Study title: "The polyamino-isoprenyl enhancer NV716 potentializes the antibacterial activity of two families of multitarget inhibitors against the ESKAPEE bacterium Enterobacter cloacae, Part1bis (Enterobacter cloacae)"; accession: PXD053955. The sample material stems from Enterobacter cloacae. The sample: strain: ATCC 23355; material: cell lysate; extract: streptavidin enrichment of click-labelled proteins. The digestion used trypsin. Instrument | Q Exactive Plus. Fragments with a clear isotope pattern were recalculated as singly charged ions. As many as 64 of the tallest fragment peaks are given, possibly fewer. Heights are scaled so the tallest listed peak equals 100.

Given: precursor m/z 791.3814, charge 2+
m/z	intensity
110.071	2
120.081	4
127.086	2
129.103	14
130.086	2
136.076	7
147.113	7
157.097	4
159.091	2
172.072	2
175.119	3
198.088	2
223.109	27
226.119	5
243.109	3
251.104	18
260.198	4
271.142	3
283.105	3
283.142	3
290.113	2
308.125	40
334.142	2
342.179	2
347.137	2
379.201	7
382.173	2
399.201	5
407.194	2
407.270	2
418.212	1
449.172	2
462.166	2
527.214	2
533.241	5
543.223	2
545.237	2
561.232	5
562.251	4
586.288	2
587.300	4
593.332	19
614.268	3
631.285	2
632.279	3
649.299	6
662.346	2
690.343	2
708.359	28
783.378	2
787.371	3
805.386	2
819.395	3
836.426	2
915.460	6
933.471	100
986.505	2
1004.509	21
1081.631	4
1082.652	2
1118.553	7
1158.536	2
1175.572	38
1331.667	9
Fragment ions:
y1 +K 147.113
y2 +L 260.198
y3 +F 407.270
y5 +GE 593.332
y6 +N[Deamidated] 708.359
y7 +Q 836.426
y8 +P 933.471
y9 +A 1004.509
y10 +N 1118.553
y11 +G 1175.572
y13 +GV 1331.667
b2 +SY 251.104
b3 +G 308.125
b4 +V 407.194
b7 +GNA 649.299
y1-H2O 129.103
y1-NH3 130.086
y6-H2O 690.343
y7-NH3 819.395
y8-H2O 915.460
y9-H2O 986.505
b3-H2O 290.113
b6-NH3 561.232
b7-H2O 631.285
a2 223.109
a4 379.201
GV internal 157.097
GN internal 172.072
PQ internal 226.119
GNA internal 243.109
VGN internal 271.142
NAP internal 283.142
GEF internal 334.142
VGNA internal 342.179
N[Deamidated]GEF internal 449.172
PQN[Deamidated]GE internal 527.214
imm(F) 120.081
imm(Y) 136.076
Suggested sequence: SYGVGNAPQN[Deamidated]GEFLK
Certainty: 99%
Runners-up: none in contention
Modifications: deamidation on N10 | Elemental formula: C70H104N18O24 | Precursor error: +0.7 ppm | Share of listed intensity explained: 86% | Measured neutral mass: 1580.748 Da | Stretches of unproven order: S1-Y2, G11-E12